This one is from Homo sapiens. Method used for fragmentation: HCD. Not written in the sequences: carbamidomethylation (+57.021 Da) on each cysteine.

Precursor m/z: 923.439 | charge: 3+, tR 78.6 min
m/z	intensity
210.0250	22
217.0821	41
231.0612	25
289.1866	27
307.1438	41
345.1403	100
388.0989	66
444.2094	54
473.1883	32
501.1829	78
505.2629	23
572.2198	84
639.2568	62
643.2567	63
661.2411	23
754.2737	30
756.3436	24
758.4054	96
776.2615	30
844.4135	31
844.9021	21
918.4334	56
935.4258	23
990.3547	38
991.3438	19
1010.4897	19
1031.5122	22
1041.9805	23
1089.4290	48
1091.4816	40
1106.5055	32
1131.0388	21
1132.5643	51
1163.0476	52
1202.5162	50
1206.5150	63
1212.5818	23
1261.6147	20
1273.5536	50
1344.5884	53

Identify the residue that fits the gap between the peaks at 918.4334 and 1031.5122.
It works out to 113.0788, which fits leucine or isoleucine (L/I) (residue mass 113.0841).

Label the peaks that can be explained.
289.1866 y3+ +AAK; 505.2629 y5+ +TD; 758.4054 y8+ +PGV; 918.4334 y9+ +C; 1031.5122 y10+ +L; 1132.5643 y11+ +T; 1261.6147 y12+ +E; 1041.9805 y19++; 1106.5055 y20++ +E; 1163.0476 y21++ +L; 1212.5818 y22++ +V; 217.0821 b2+ +SE; 345.1403 b3+ +Q; 444.2094 b4+ +V

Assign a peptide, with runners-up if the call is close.
SEQVLETLHDAM(ox)HETLCPGVTDAAK (99%)

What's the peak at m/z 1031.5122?
At m/z 1031.5122 the ion is y10+, which denotes the last 10 residues (LCPGVTDAAK), charge 1+.

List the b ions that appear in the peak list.
b2, b3 and b4.

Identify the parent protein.
Collagen alpha-3(VI) chain (COL6A3, P12111), residues 1809 to 1833.